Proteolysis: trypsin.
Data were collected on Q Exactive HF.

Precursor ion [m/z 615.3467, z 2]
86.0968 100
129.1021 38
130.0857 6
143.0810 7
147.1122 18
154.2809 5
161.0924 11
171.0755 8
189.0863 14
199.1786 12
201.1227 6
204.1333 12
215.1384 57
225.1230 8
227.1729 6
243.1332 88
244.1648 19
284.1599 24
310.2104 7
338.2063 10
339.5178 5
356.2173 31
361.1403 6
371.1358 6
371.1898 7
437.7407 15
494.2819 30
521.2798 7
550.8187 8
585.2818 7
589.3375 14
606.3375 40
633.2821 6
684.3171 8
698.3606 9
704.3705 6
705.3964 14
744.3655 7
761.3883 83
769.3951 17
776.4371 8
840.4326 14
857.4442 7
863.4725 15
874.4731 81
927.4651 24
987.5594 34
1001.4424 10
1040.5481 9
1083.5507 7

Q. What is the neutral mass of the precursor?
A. The expression (m/z − 1.00728) × 2 evaluates to 1228.679 Da.

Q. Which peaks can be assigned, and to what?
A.
  86.0968 immonium L/I
  129.1021 y1-H2O+
  130.0857 y1-NH3+
  147.1122 y1+
  199.1786 internal LI-CO
  204.1333 y2+
  215.1384 a2+
  225.1230 b2-H2O+
  227.1729 internal LI
  243.1332 b2+
  338.2063 b3-H2O+
  356.2173 b3+
  437.7407 y8++
  494.2819 y9++
  550.8187 y10++
  589.3375 y5+
  606.3375 precursor-H2O++
  704.3705 y6+
  744.3655 y7-NH3+
  761.3883 y7+
  857.4442 y8-NH3+
  874.4731 y8+
  987.5594 y9+

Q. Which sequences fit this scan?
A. ELIIGDRQTGK, probability 99%
Apparently also in the isolation window: STLSAAIM(ox)GHPK (2+), giving b2+ 189.0863, y2+ 244.1648, y5+ 585.2818, y6+ 698.3606, y8+ 840.4326, y9+ 927.4651, y10+ 1040.5481